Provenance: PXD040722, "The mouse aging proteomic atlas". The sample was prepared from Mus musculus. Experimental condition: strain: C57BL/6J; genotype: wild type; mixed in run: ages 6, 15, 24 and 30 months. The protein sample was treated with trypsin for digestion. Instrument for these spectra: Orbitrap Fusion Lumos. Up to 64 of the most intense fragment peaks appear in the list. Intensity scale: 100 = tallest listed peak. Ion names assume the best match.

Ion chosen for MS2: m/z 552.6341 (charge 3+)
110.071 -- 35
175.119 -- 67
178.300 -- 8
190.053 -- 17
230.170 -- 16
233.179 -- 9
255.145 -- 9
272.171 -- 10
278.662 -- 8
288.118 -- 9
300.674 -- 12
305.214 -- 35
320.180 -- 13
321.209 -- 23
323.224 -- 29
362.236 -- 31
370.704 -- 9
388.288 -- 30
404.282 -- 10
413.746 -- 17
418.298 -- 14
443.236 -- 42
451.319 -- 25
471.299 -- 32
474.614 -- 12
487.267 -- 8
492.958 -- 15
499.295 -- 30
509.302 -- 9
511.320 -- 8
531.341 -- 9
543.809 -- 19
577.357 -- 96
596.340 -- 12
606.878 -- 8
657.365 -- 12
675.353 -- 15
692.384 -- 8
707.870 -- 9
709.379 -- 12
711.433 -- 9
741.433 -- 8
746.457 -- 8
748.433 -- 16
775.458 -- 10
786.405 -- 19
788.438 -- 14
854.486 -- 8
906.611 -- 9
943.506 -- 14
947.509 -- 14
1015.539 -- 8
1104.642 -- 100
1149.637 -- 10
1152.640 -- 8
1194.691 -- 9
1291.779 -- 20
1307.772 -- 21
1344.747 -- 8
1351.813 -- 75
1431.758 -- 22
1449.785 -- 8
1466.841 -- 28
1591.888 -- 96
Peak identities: 175.12 (y1+ +R), 577.36 (y4+ +VFR), 692.38 (y5+ +D), 1351.81 (y8+ +NK[TMTpro]L), 1466.84 (y9+ +D), 190.05 (b1+ +[Acetyl]-M[Oxidation]), 675.35 (y5-NH3+), 788.44 (y6-NH3+), 1015.54 (b6-CH4SO+), 775.46 (internal DNK[TMTpro]L), 305.21 (intact tag)
Best hit: [Acetyl]-M[Oxidation]DNK[TMTpro]LDVFRR
Conf.: probable, 95%
Modified residues: acetylation on the N-terminus, oxidation on M1 and a TMTpro tag on K4; Chemical formula: C65[13C]7H119N19[15N]2O21S; Matched intensity: 28%; Backbone bonds with an ion: 5 of 9; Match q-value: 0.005